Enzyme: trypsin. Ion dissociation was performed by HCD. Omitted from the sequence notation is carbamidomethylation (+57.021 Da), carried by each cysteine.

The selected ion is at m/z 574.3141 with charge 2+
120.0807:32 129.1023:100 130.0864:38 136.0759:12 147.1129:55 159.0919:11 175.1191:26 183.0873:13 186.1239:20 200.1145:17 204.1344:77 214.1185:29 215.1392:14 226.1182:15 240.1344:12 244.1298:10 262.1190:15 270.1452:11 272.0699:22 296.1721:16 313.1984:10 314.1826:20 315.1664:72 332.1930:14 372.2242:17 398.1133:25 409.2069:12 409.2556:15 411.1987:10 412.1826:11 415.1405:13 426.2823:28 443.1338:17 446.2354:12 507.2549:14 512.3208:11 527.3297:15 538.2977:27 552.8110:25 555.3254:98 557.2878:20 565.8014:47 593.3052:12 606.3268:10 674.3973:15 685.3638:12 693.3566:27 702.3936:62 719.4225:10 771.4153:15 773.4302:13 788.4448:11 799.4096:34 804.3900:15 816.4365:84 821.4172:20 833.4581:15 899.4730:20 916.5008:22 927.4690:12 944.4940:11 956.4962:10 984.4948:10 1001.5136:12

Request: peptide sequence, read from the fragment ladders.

From precursor m/z 574.3141 and charge 2+, the neutral mass comes to 1146.614 Da.

y series | from C-terminus | start H2O + H+ (19.018):
y1 147.1129: +128.0951 = K
y2 204.1344: +57.0215 = G
y3 332.1930: +128.0586 = Q
y4 446.2354: +114.0424 = N
y5 593.3052: +147.0698 = F
From the last y ion to the intact peptide (MH+): 554.32 = an unresolved gap

The b ladder begins at 1.007 (a proton) and is read from the N-terminus:
b 200.1145: +199.1072 = a mass that would fit A + Q
b 313.1984: +113.0839 = L/I
b 426.2823: +113.0839 = L/I
b 555.3254: +129.0431 = E
b 702.3936: +147.0682 = F
b 816.4365: +114.0429 = N
b 944.4940: +128.0575 = Q
b 1001.5136: +57.0196 = G
Last b ion to MH+ minus water: 128.10 = K

So far the sequence reads {199.1072}LLEFNQGK, with masses in place of the unread parts. Leu and Ile weigh the same, so both are written L.

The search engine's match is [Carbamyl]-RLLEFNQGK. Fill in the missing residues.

Gap 199.1072 -> [Carbamyl]-R (199.107)
The peptide's calculated mass is 1146.615 Da.

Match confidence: almost certain, 99%
Annotation: {"120.0807": "Imm-F", "129.1023": "y1-H2O", "130.0864": "y1-NH3", "147.1129": "y1", "186.1239": "y2-H2O", "200.1145": "b1", "204.1344": "y2", "262.1190": "int FN", "296.1721": "b2-NH3", "313.1984": "b2", "314.1826": "y3-H2O", "315.1664": "y3-NH3", "332.1930": "y3", "409.2556": "b3-NH3", "426.2823": "b3", "446.2354": "y4", "527.3297": "a4", "538.2977": "b4-NH3", "555.3254": "b4", "565.8014": "p-NH3^2+", "593.3052": "y5", "674.3973": "a5", "685.3638": "b5-NH3", "702.3936": "b5", "788.4448": "a6", "799.4096": "b6-NH3", "816.4365": "b6", "916.5008": "a7", "927.4690": "b7-NH3", "944.4940": "b7", "984.4948": "b8-NH3", "1001.5136": "b8"}